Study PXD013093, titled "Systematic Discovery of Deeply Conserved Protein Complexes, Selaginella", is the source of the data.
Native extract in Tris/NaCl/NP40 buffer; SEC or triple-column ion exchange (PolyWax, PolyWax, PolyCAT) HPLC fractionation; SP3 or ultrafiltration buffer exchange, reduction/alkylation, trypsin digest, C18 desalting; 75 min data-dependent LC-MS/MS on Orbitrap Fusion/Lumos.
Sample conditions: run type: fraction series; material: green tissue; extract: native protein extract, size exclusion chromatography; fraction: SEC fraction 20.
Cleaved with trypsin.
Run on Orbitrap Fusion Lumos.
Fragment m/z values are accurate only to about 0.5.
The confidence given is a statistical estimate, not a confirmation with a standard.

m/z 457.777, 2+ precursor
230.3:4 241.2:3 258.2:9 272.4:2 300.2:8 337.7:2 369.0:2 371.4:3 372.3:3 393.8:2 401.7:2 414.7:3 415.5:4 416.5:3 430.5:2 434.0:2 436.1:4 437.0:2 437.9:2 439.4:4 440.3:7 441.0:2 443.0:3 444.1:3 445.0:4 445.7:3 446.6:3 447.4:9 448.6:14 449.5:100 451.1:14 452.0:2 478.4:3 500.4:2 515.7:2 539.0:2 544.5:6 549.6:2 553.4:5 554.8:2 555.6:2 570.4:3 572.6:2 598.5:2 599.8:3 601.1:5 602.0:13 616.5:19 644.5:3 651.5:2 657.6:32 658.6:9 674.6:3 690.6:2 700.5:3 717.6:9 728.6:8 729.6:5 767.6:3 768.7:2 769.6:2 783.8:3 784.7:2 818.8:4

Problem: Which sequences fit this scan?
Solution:
1. WALQVGLK (95%)

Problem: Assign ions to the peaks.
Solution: 230.3: a2+ | 258.2: b2+ | 371.4: b3+ | 448.6: precursor-H2O++ | 544.5: y5+ | 598.5: b5+ | 657.6: y6+ | 658.6: y6+ isotope | 728.6: y7+ | 729.6: y7+ isotope

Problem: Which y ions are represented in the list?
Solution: y5, y6 and y7.

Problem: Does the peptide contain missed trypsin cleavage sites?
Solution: Missed cleavages: none.

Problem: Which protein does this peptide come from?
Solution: ATPase domain-containing protein (SELMODRAFT_440391, D8RBG5), residues 125 to 132 (shared; other genes: 1).